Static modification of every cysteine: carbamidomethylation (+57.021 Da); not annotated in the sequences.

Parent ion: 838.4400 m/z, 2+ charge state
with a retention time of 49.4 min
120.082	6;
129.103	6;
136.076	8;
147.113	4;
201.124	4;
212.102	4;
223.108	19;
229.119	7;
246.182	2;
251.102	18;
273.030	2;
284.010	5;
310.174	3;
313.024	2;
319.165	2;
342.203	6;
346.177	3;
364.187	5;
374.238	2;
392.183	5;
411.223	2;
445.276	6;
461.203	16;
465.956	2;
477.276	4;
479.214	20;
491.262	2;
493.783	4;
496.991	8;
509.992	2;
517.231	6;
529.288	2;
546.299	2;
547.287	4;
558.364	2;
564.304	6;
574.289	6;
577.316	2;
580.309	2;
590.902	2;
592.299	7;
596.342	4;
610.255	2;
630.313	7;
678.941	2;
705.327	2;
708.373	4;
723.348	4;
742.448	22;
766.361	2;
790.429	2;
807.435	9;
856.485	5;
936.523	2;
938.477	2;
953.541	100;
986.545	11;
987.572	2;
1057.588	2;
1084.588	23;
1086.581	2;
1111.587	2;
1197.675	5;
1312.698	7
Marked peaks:
m/z 147.113: y1 +K
m/z 246.182: y2 +V
m/z 374.238: y3 +Q
m/z 445.276: y4 +A
m/z 558.364: y5 +L
m/z 742.448: y7 +PS
m/z 856.485: y8 +N
m/z 953.541: y9 +P
m/z 477.276: y9(2+)
m/z 1084.588: y10 +M
m/z 1197.675: y11 +L
m/z 1312.698: y12 +D
m/z 251.102: b2 +SY
m/z 364.187: b3 +L
m/z 479.214: b4 +D
m/z 592.299: b5 +L
m/z 723.348: b6 +M
m/z 129.103: y1-H2O
m/z 936.523: y9-NH3
m/z 346.177: b3-H2O
m/z 461.203: b4-H2O
m/z 574.289: b5-H2O
m/z 705.327: b6-H2O
m/z 223.108: a2
m/z 564.304: a5
m/z 201.124: int(SL)
m/z 212.102: int(PN)
m/z 229.119: int(LD)
m/z 342.203: int(LDL)
m/z 392.183: int(YLD)
m/z 580.309: int(PNPSLA)
m/z 596.342: int(PSLAQV)
m/z 136.076: Imm-Y
Assignment: SYLDLMPNPSLAQVK
Confidence: 99%
Could also be: none
Mods: none
Formula: C75H122N18O23S
Theoretical neutral mass: 1674.8651 Da
Matched intensity: 76%
Bond coverage: 12 of 14
Source protein: HAUS augmin-like complex subunit 1 (HAUS1, Q96CS2)
Order not fixed by the main ion series: S1-Y2, P9-S10

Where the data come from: Sample origin: Homo sapiens. Precursors were fragmented using HCD.